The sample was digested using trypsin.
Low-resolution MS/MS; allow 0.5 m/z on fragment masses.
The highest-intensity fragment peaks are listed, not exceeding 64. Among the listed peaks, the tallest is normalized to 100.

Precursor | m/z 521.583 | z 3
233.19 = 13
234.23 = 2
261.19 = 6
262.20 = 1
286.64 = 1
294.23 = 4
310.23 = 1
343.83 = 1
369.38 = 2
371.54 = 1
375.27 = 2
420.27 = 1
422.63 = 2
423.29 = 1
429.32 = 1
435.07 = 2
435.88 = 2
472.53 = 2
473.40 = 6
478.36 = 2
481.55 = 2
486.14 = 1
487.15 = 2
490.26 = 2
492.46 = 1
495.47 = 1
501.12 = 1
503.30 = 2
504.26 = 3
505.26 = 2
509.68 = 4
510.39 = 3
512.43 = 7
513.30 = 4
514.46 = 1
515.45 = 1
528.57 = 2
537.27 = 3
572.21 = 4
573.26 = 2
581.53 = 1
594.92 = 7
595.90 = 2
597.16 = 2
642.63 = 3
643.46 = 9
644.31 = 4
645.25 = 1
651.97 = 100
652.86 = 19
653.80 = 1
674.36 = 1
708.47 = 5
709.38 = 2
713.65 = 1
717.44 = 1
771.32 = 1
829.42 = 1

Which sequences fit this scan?
FINDQTSANPHYR
Reliability: almost certain
Close rivals: none

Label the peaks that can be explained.
572.21 y4 | 537.27 y9++ | 594.92 y10++ | 651.97 y11++ | 708.47 y12++ | 261.19 b2 | 233.19 a2 | 573.26 y4 isotope

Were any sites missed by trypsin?
No.